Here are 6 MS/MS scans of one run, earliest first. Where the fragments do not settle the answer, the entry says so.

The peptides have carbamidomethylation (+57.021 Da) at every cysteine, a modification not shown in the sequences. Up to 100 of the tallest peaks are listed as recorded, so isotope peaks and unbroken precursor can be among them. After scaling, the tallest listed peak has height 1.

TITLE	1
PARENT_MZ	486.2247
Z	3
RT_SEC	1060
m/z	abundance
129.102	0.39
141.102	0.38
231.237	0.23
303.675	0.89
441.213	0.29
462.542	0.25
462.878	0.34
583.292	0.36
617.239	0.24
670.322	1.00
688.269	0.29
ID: APM(+15.99)SGNNVSHANNK
Estimated probability: 60%
Other contenders: none of these (40%)
Measured neutral mass: 1455.652 Da
Assignments: 670.322 y6, 129.102 y1-H2O, 141.102 a2, 583.292 y5, 688.269 b7, 617.239 internal PM(+15.99)SGNN

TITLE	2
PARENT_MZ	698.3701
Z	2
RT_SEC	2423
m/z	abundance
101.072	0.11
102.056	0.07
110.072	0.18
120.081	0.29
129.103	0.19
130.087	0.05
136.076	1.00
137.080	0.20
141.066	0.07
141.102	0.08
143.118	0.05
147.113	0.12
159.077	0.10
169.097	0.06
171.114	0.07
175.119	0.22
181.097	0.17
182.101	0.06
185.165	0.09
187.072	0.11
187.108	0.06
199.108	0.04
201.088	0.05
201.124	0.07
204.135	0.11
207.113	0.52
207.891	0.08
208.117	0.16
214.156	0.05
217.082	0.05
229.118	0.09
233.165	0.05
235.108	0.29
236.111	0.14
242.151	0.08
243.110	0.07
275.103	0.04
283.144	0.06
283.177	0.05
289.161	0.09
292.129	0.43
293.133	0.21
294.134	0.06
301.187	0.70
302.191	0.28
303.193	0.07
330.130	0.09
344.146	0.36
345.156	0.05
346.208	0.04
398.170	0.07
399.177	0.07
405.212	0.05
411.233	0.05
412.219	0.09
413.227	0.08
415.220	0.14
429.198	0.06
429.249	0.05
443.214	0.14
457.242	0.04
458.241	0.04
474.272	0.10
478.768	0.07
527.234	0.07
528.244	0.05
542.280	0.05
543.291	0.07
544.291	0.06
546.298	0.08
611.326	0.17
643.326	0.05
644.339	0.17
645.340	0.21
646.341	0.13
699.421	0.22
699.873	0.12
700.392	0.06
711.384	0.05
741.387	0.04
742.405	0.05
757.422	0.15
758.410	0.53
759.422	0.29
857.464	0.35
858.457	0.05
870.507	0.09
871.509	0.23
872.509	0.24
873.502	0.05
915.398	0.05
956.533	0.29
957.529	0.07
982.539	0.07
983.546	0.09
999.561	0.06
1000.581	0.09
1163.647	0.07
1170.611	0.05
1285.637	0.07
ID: SFYQILTNQPGK
Estimated probability: 99%
Other contenders: none found
Modifications: none
Calculated monoisotopic mass: 1394.7194 Da
Measured neutral mass: 1394.726 Da
Assignments: 136.076 imm. Y, 301.187 y3, 207.113 a2, 120.081 imm. F, 235.108 b2, 302.191 y3 M+1, 137.080 imm. Y M+1, 129.103 y1-H2O, 644.339 y6, 208.117 a2 M+1, 757.422 y7, 147.113 y1, 204.135 y2, 101.072 imm. Q, 412.219 y4-NH3, 870.507 y8, 398.170 b3, 543.291 y5, 303.193 y3 M+2, 187.108 y2-NH3, 283.177 y3-H2O, 130.087 y1-NH3, 411.233 y4-H2O, 405.212 internal YQI, 429.249 y4, 457.242 internal LTNQ

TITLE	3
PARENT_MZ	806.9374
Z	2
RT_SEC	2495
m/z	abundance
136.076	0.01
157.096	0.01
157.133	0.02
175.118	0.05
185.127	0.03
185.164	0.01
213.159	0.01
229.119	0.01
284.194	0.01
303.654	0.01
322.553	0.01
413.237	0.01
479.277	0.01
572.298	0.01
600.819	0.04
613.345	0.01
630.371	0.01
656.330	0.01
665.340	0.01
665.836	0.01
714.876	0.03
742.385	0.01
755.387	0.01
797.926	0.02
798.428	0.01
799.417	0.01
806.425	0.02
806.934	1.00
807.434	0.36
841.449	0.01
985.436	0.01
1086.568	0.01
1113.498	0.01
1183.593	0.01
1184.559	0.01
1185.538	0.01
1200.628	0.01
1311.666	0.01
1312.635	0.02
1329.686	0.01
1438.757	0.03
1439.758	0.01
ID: ALVEGGEVVEALRDR
Estimated probability: 99%
Other contenders: none found
Modifications: none
Calculated monoisotopic mass: 1611.8580 Da
Measured neutral mass: 1611.860 Da
Assignments: 806.934 precursor^2+, 807.434 precursor^2+ M+1, 175.118 y1, 600.819 y11^2+, 1438.757 b14, 185.127 b2, 714.876 y13^2+, 797.926 precursor-H2O^2+, 157.133 a2, 1312.635 y12-NH3, 1183.593 y11-NH3, 665.340 y12^2+, 479.277 y8^2+, 798.428 precursor-H2O^2+ M+1, 1439.758 b14 M+1, 630.371 y5, 656.330 b7, 742.385 y6-NH3, 1200.628 y11, 185.164 internal LV-CO, 841.449 y7-NH3, 284.194 b3, 1086.568 y9, 755.387 b8, 1329.686 y12, 1311.666 y12-H2O, 213.159 internal LV, 613.345 y5-NH3, 413.237 b4, 572.298 y10^2+, 229.119 internal VE

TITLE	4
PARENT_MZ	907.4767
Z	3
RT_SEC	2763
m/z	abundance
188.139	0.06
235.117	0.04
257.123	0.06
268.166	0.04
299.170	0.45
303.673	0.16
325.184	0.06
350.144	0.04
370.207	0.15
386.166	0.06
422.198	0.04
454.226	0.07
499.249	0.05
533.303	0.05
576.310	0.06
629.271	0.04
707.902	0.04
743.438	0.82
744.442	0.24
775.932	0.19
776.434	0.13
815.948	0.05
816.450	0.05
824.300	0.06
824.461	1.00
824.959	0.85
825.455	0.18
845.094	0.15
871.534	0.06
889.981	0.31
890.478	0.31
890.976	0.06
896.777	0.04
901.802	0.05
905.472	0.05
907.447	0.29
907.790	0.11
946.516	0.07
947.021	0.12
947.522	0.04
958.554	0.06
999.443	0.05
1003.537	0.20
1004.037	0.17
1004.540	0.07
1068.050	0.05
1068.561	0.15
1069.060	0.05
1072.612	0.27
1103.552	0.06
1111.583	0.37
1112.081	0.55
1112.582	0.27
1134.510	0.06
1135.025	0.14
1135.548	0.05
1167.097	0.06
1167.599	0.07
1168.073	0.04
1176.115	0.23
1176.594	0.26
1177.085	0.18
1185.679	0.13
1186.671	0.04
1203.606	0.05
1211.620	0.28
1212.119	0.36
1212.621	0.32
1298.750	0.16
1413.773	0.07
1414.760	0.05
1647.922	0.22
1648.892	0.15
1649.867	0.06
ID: LGQAESENLMPHDLINSKPISSAIR
Estimated probability: 99%
Other contenders: none found
Modifications: none
Calculated monoisotopic mass: 2719.3963 Da
Measured neutral mass: 2719.408 Da
Assignments: 824.461 y15^2+, 824.959 y15^2+ M+1, 743.438 y7, 1112.081 y20^2+ M+1, 299.170 b3, 1111.583 y20^2+, 1212.119 y22^2+ M+1, 1212.621 y22^2+ M+2, 890.478 y16^2+ M+1, 889.981 y16^2+, 1211.620 y22^2+, 1112.582 y20^2+ M+2, 1072.612 y10, 744.442 y7 M+1, 1176.115 y21^2+, 1647.922 y15, 1003.537 y18^2+, 775.932 y14^2+, 825.455 y15^2+ M+2, 1004.037 y18^2+ M+1, 370.207 b4, 1185.679 y11, 776.434 y14^2+ M+1, 947.021 y17^2+ M+1, 1004.540 y18^2+ M+2, 1167.599 y21-H2O^2+ M+1, 946.516 y17^2+, 257.123 internal GQA, 958.554 y9, 1167.097 y21-H2O^2+, 890.976 y16^2+ M+2, 871.534 y8, 576.310 internal PHDLI, 386.166 internal GQAE, 816.450 y15-NH3^2+ M+1, 499.249 b5, 815.948 y15-NH3^2+, 1068.050 y19^2+, 901.802 precursor-NH3^3+, 533.303 y5, 947.522 y17^2+ M+2, 235.117 internal PH, 350.144 internal PHD

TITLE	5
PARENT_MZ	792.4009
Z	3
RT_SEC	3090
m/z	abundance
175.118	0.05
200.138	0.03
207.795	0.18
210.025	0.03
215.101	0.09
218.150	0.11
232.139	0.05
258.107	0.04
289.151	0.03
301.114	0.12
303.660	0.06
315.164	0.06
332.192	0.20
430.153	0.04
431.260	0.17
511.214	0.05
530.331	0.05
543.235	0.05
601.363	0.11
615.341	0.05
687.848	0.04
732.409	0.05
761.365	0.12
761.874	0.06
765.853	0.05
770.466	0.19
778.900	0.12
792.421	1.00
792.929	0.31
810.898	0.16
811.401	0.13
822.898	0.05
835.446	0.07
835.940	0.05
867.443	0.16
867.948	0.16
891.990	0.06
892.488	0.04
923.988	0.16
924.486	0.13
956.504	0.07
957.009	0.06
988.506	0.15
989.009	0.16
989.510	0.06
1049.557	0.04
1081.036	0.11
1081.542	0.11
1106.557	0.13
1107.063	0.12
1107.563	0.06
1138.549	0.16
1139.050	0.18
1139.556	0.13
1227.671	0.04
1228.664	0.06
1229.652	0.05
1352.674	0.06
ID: VDGQELLVM(+15.99)REEDIMAVVNAK
Estimated probability: 98%
Other contenders: none found
Modifications: oxidation on M9
Calculated monoisotopic mass: 2374.1872 Da
Measured neutral mass: 2374.181 Da
Assignments: 332.192 y3, 1139.050 y20^2+ M+1, 431.260 y4, 810.898 y14^2+, 867.948 y15^2+ M+1, 923.988 y16^2+, 989.009 y17^2+ M+1, 1138.549 y20^2+, 867.443 y15^2+, 988.506 y17^2+, 1106.557 y20-CH4SO^2+, 1139.556 y20^2+ M+2, 924.486 y16^2+ M+1, 811.401 y14^2+ M+1, 1107.063 y20-CH4SO^2+ M+1, 301.114 internal DGQ, 761.365 y13^2+, 778.900 y14-CH4SO^2+, 218.150 y2, 1081.542 y19^2+ M+1, 601.363 y6, 1081.036 y19^2+, 215.101 b2, 835.446 y15-CH4SO^2+, 956.504 y17-CH4SO^2+, 989.510 y17^2+ M+2, 1107.563 y20-CH4SO^2+ M+2, 957.009 y17-CH4SO^2+ M+1, 315.164 y3-NH3, 891.990 y16-CH4SO^2+, 732.409 y7, 511.214 b5-H2O, 765.853 b13^2+, 530.331 y5, 430.153 internal DGQE, 892.488 y16-CH4SO^2+ M+1, 258.107 internal QE, 687.848 y12^2+, 200.138 y2-H2O

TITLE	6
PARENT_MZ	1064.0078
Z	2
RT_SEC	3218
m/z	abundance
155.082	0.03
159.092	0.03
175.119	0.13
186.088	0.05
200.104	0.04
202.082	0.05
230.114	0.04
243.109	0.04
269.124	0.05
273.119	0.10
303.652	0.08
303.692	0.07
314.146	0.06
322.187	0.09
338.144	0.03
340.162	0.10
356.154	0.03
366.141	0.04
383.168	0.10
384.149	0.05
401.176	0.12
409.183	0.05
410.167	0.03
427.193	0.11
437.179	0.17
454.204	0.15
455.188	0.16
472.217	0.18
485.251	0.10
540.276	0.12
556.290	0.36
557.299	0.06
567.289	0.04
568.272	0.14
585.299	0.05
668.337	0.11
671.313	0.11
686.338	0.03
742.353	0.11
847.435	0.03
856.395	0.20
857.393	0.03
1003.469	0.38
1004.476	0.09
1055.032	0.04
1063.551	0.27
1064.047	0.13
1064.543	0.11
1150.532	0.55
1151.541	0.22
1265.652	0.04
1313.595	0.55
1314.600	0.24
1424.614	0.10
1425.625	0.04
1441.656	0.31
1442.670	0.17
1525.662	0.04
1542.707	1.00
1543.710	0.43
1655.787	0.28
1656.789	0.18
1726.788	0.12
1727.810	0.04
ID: AGANSAITQYFFNADAYFR
Estimated probability: 99%
Other contenders: none found
Modifications: none
Calculated monoisotopic mass: 2125.9858 Da
Measured neutral mass: 2126.001 Da
Assignments: 1542.707 y12, 1313.595 y10, 1150.532 y9, 1543.710 y12 M+1, 1003.469 y8, 556.290 y4, 1441.656 y11, 1655.787 y13, 1314.600 y10 M+1, 1151.541 y9 M+1, 856.395 y7, 472.217 b6, 1656.789 y13 M+1, 1442.670 y11 M+1, 455.188 b6-NH3, 454.204 b6-H2O, 568.272 b7-NH3, 175.119 y1, 401.176 b5, 742.353 y6, 671.313 y5, 668.337 b8-H2O, 383.168 b5-H2O, 273.119 internal ANS, 485.251 y3, 1424.614 y11-NH3, 322.187 y2, 1004.476 y8 M+1, 314.146 b4, 186.088 internal AN, 585.299 b7, 384.149 b5-NH3, 202.082 internal NS, 200.104 b3, 1525.662 y12-NH3, 243.109 internal GAN, 230.114 internal TQ, 567.289 b7-H2O, 1425.625 y11-NH3 M+1, 857.393 y7 M+1

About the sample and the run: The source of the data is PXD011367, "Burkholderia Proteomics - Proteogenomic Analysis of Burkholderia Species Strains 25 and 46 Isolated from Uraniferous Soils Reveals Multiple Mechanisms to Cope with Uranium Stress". The specimen is from Burkholderia sp. H5.7(2011). Two Burkholderia strains isolated from uranium-contaminated soil were grown in microcosms with or without uranyl nitrate to study how they cope with uranium stress. Cell proteomes from treated and untreated cultures at day 1, the time of maximum uranium depletion, were compared by label-free shotgun proteomics alongside genome sequencing. Sample conditions: strain: SRS-46; genome: SAMN08567954; material: cells; treatment: untreated (no uranium); dose: 0 µM uranium; time: 1 day; medium: 4 M medium with 0.04% yeast extract. The proteins had been digested by trypsin. Acquisition instrument: Q Exactive.